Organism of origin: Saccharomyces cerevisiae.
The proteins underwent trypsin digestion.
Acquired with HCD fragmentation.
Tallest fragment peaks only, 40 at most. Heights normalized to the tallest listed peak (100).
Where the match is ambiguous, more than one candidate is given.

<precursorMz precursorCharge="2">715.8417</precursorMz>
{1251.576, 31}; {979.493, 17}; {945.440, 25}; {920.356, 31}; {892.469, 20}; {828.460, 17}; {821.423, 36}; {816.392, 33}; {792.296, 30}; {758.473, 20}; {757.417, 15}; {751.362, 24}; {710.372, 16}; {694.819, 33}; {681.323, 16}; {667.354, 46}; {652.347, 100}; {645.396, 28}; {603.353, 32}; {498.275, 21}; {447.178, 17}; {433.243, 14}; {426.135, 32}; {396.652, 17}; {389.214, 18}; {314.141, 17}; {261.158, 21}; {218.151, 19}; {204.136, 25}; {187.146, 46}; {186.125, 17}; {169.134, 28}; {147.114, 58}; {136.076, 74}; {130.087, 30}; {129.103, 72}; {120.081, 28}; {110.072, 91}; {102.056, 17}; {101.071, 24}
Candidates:
- YDM[Oxidation]LAATM[Oxidation]LGQGK (prob. 0.98)
Modified residues: oxidation on M3 and oxidation on M8
Elemental formula: C60H99N15O21S2
Mass error: +7.5 ppm
Share of listed intensity explained: 34%
From protein: Delta-1-pyrroline-5-carboxylate dehydrogenase, mitochondrial (PUT2, P07275)
Species: Saccharomyces cerevisiae
Order taken from the database: Y1-M3, A6-L9, G10-Q11
Fragment matches: 101.071 -> Q immonium, 129.103 -> y1-H2O, 130.087 -> y1-NH3, 136.076 -> Y immonium, 147.114 -> y1, 186.125 -> y2-H2O, 204.136 -> y2, 389.214 -> y4, 426.135 -> b3, 821.423 -> y8, 828.460 -> y9-CH4SO, 892.469 -> y9
Further peaks fit a co-eluting peptide: RDNTTEVYSANHILVATGGK, charge 3, m/z 716.04; its peaks: 261.158 -> y3, 433.243 -> y5, 645.396 -> y7, 816.392 -> b7